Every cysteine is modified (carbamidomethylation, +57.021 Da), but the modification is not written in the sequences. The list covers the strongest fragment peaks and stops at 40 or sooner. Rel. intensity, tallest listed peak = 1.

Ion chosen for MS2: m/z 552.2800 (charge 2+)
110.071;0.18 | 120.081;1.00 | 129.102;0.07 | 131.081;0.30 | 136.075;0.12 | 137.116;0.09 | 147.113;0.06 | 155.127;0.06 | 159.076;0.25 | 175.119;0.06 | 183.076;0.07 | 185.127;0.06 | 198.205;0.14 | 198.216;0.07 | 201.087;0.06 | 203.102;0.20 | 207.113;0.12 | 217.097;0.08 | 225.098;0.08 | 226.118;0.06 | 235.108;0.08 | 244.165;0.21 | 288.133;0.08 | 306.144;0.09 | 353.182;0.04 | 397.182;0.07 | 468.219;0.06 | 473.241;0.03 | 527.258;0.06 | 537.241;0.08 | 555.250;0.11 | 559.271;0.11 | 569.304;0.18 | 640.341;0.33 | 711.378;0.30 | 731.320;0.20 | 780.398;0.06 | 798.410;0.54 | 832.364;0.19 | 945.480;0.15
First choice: SAFSAATSHPK
ID confidence: very strong, 99%
Elemental formula: C48H74N14O16
Monoisotopic mass: 1102.5407 Da
Protein: Melatonin-related receptor (GPR50, Q13585)
Observed mass: 1102.545 Da
Stretches of unproven order: S1-A2, T7-H9
Interpreted peaks: 110.071 is imm H; 120.081 is imm F; 129.102 is y1-H2O; 131.081 is a2; 147.113 is y1; 159.076 is b2; 207.113 is internal FS-CO; 217.097 is internal FS-H2O; 225.098 is internal SH; 235.108 is internal FS; 244.165 is y2; 288.133 is b3-H2O; 306.144 is b3; 397.182 is internal ATSH; 473.241 is y9++; 569.304 is y5; 640.341 is y6; 711.378 is y7; 780.398 is y8-H2O; 798.410 is y8; 945.480 is y9

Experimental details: Material from Homo sapiens was analysed. Conditions of this sample: strain: HEK293; material: cells; extract: total proteome; method: SILAC labelling; fraction: 13. The peptides come from proteins digested with trypsin. Note that fragmentation was by HCD.